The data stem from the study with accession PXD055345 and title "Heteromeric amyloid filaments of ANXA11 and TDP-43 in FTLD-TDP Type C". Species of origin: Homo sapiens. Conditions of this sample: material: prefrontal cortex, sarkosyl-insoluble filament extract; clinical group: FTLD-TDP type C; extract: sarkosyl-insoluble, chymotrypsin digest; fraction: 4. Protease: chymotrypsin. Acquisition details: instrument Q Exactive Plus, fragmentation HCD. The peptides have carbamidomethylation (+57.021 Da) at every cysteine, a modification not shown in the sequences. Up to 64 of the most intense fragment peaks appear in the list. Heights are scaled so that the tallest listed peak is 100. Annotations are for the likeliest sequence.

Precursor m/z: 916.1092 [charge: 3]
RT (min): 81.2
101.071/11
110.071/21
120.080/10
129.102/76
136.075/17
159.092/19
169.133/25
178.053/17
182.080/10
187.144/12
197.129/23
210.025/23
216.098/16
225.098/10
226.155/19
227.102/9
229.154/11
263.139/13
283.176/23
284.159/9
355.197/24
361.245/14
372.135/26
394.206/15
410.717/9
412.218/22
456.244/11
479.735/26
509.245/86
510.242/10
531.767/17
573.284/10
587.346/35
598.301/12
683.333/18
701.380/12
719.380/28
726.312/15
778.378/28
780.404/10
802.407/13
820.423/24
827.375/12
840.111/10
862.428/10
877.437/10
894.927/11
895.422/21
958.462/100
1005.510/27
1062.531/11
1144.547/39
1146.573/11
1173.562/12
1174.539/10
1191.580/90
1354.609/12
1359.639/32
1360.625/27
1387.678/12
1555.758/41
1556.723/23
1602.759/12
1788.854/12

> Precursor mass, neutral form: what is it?
Applying (m/z − 1.00728) × 3 yields 2745.306 Da.

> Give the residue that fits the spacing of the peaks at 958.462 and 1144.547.
The difference is 186.085, which corresponds to tryptophan (W), residue mass 186.079.

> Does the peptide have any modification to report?
The answer is no.

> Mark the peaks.
101.071 (immonium Q), 110.071 (immonium H), 159.092 (immonium W), 169.133 (int(PV-CO)), 197.129 (int(PV)), 216.098 (int(SQ)), 225.098 (b(2)), 227.102 (int(EP)), 284.159 (int(PVS)), 355.197 (int(PEK)), 361.245 (y(3)), 372.135 (int(PCN)), 410.717 (b(8) 2+), 412.218 (int(PVSQ)), 456.244 (int(PEKT)), 479.735 (y(8) 2+), 509.245 (b(5)), 531.767 (b(11) 2+), 587.346 (y(5)), 701.380 (y(6)), 719.380 (b(7)), 778.378 (y(13) 2+), 802.407 (b(8)-H2O), 820.423 (b(8)), 877.437 (b(9)), 894.927 (b(17) 2+), 895.422 (b(17) 2+ isotope), 958.462 (y(8)), 1005.510 (b(10)), 1062.531 (b(11)), 1144.547 (y(9)), 1173.562 (b(12)-H2O), 1174.539 (b(12)-NH3), 1191.580 (b(12)), 1359.639 (y(11)), 1387.678 (b(14)), 1555.758 (y(13)), 1602.759 (b(16)), 1788.854 (b(17))

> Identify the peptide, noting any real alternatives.
HSVGQPLTGQGEPVSQWPCNPEKTL - 99%

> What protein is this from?
Phosphoenolpyruvate carboxykinase [GTP], mitochondrial (PCK2, Q16822), residues 212 to 236.

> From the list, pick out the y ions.
y3, y5, y6, y8, y9, y11 and y13.

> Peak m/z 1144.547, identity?
m/z: 1144.547 | Ion: y(9) | Description: the last 9 residues (WPCNPEKTL), charge 1+